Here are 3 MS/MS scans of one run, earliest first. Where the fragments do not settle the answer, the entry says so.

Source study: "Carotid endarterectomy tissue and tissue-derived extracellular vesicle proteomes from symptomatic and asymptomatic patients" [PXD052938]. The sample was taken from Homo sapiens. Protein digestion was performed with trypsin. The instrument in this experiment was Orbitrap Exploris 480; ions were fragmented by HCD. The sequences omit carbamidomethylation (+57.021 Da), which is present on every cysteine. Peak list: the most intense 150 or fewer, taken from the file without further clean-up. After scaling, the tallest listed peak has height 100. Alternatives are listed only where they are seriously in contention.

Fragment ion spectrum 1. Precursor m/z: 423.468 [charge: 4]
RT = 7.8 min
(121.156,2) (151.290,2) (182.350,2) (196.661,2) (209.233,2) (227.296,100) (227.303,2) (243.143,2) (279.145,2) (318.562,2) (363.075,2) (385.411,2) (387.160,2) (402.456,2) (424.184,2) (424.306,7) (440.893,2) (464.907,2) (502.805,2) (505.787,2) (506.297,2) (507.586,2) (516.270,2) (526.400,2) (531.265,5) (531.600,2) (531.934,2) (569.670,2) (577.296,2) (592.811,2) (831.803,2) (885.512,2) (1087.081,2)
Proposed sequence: unidentified

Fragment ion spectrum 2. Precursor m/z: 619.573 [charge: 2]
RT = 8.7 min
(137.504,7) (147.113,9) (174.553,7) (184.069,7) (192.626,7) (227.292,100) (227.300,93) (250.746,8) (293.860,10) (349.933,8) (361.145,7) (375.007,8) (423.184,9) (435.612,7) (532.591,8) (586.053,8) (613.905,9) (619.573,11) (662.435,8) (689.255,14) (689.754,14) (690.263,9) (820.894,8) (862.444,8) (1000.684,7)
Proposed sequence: no confident match

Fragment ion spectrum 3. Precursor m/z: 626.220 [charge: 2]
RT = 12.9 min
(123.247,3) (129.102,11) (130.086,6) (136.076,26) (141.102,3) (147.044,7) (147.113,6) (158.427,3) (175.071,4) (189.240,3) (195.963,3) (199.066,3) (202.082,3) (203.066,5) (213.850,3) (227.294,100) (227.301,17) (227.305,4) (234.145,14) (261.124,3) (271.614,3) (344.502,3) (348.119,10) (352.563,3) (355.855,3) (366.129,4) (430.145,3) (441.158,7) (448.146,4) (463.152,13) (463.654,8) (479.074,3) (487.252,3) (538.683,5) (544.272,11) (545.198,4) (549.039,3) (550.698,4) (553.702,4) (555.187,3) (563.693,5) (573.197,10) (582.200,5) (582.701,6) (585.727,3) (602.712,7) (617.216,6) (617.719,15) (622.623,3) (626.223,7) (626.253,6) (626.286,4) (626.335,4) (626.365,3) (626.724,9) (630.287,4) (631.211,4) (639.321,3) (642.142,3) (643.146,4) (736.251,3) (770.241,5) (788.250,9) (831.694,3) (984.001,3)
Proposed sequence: no confident match